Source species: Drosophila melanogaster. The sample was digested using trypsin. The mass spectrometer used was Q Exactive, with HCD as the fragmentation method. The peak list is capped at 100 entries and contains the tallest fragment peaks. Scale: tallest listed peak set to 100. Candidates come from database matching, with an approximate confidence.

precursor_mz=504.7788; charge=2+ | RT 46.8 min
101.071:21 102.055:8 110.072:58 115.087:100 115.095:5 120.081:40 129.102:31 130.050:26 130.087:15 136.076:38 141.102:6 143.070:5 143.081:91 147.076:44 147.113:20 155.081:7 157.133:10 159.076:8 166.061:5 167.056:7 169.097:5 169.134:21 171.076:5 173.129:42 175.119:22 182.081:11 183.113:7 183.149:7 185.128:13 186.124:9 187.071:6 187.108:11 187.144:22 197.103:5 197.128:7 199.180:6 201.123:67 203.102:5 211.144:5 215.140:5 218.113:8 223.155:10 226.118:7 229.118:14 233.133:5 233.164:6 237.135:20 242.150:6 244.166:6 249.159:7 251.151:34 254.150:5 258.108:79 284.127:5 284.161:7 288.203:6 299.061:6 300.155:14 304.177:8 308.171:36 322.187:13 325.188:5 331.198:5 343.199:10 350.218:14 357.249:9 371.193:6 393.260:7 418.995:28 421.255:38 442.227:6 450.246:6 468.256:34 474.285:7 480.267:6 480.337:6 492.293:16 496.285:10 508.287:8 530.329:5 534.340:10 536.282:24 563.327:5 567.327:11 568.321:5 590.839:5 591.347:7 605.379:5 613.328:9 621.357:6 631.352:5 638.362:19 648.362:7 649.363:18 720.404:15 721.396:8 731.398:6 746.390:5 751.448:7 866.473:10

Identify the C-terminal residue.
Residue: glutamine (Q).

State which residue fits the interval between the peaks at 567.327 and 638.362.
The step is 71.035; alanine (A) has residue mass 71.037 and matches it.

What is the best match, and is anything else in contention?
AADLAVHLAQ - 0.99

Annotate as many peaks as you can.
147.076 (y1 +Q), 218.113 (y2 +A), 331.198 (y3 +L), 468.256 (y4 +H), 567.327 (y5 +V), 638.362 (y6 +A), 751.448 (y7 +L), 866.473 (y8 +D), 143.081 (b2 +AA), 258.108 (b3 +D), 371.193 (b4 +L), 442.227 (b5 +A), 130.050 (y1-NH3), 450.246 (y4-H2O), 115.087 (a2), 343.199 (a4), 300.155 (internal-ADL), 308.171 (internal-AVH), 322.187 (internal-HLA), 350.218 (internal-VHL), 421.255 (internal-LAVH), 101.071 (imm Q), 110.072 (imm H)

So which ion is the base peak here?
The peak at m/z 115.087 comes from a2, that is, the first 2 residues (AA), charge 1+, minus CO.

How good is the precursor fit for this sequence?
Calculated m/z: 504.7773; error: +3.0 ppm.

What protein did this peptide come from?
Succinate--CoA ligase [ADP-forming] subunit beta, mitochondrial (ScsbetaA, Q95U38), residues 422 to 431.